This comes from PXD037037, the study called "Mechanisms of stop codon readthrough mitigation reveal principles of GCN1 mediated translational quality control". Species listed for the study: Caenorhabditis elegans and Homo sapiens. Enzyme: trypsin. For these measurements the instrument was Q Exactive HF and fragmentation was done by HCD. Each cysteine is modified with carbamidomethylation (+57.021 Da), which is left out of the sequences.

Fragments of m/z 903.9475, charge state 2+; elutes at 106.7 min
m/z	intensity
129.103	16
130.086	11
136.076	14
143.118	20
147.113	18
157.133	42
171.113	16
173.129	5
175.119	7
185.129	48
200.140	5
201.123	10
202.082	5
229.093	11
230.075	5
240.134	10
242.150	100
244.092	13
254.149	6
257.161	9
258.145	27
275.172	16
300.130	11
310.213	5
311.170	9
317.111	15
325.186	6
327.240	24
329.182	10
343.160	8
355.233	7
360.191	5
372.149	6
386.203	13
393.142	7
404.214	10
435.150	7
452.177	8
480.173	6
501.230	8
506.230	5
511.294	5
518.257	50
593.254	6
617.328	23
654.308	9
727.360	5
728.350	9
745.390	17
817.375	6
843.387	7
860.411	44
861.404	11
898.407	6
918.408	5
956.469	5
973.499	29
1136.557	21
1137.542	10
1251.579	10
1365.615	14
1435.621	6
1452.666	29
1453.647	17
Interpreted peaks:
129.103: y1-H2O
130.086: y1-NH3
136.076: imm. Y
143.118: int(LG-CO)
147.113: y1
157.133: a2
171.113: int(LG)
173.129: int(LS-CO)
185.129: b2
201.123: int(LS)
202.082: int(SN)
230.075: int(ND)
242.150: b3
244.092: int(DQ)
257.161: y2-H2O
258.145: y2-NH3
275.172: y2
317.111: int(SND)
327.240: a4
343.160: int(DQV)
355.233: b4
372.149: int(NEQ)
386.203: y3-H2O
393.142: int(NDY)
404.214: y3
480.173: int(SNDY)
501.230: y4-NH3
518.257: y4
617.328: y5
654.308: b7-NH3
727.360: y6-H2O
728.350: y6-NH3
745.390: y6
817.375: b8-NH3
843.387: y7-NH3
860.411: y7
956.469: y8-NH3
973.499: y8
1136.557: y9
1251.579: y10
1365.615: y11
1435.621: y12-NH3
1452.666: y12
Candidate: ALGLSNDYIDQVNEQK
How sure: firm
Lower-ranked matches: nothing close
Formula: C77H123N21O29
Mass error: +0.5 ppm
Matched intensity: 82%
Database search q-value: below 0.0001
Protein: Uncharacterized protein ZK643.5 (ZK643.5, P30651)
Residues: 344-359
Species: Caenorhabditis elegans
Residues whose order the peaks leave open: A1-L2